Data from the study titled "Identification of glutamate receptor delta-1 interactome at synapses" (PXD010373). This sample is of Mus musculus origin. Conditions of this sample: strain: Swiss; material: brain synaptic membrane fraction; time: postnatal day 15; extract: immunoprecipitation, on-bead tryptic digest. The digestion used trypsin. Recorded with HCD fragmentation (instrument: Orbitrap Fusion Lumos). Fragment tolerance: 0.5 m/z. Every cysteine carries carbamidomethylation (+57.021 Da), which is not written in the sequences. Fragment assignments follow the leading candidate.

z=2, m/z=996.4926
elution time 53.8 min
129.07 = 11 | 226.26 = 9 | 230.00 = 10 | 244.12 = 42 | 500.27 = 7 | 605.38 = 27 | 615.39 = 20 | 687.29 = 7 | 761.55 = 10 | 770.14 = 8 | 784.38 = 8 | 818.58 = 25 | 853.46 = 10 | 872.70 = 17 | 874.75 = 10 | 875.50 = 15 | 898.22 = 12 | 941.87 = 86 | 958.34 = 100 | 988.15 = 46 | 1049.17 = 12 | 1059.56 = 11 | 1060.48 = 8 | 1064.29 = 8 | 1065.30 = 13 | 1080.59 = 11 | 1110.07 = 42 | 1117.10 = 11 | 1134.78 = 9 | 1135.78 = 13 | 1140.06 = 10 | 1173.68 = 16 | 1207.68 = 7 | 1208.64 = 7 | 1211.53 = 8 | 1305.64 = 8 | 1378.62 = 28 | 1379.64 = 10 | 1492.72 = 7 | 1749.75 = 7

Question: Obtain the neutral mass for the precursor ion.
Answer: Computed: 1990.971 Da. Method: (m/z − 1.00728) × 2.

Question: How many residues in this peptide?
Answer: It contains 16 residues.

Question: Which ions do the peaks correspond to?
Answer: y1-H2O (129.07), y2-H2O (226.26), y2 (244.12), b4 (500.27), y6 (687.29), b12++ (761.55), b6 (784.38), b13++ (818.58), y14++ (872.70), b8 (1059.56), b8 13C (1060.48), y9 (1080.59), y10 (1208.64), b10 (1305.64), y12 (1492.72)

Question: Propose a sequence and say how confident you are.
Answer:
1. FTHNHFQFFVSENLPK: 99%

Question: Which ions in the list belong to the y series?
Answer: y2, y6, y9, y10, y12 and y14.

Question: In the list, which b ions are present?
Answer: b4, b6, b8, b10, b12 and b13.